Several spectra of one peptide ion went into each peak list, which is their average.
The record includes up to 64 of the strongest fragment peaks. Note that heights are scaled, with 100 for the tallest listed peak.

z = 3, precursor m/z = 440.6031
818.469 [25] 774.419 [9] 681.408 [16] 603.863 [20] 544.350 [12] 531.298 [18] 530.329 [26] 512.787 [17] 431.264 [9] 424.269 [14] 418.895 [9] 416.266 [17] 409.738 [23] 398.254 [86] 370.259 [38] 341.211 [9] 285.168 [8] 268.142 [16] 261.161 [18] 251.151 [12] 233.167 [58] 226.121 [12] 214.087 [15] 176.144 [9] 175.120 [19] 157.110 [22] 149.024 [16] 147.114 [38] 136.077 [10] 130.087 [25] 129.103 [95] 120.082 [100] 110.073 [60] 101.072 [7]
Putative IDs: {"LFIKHHLNAVK": "confident, 99%"}
Mods: none; Molecular formula: C63H102N18O13; Theoretical neutral mass: 1318.7874 Da; Intensity explained: 62%; Bond coverage: 7 of 10; Residues whose order the peaks leave open: I3-K4, N8-V10
Fragment matches: 110.073 (Imm-H), 120.082 (Imm-F), 129.103 (y_1-18), 130.087 (y_1-17), 147.114 (y_1), 233.167 (a_2), 251.151 (internal HL), 261.161 (b_2), 341.211 (y_6^2+), 409.738 (y_7^2+), 431.264 (y_4), 530.329 (y_9^2+), 544.350 (y_5), 603.863 (y_10^2+), 681.408 (y_6), 818.469 (y_7)

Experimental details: Species of origin: Escherichia coli. Fragmentation = HCD.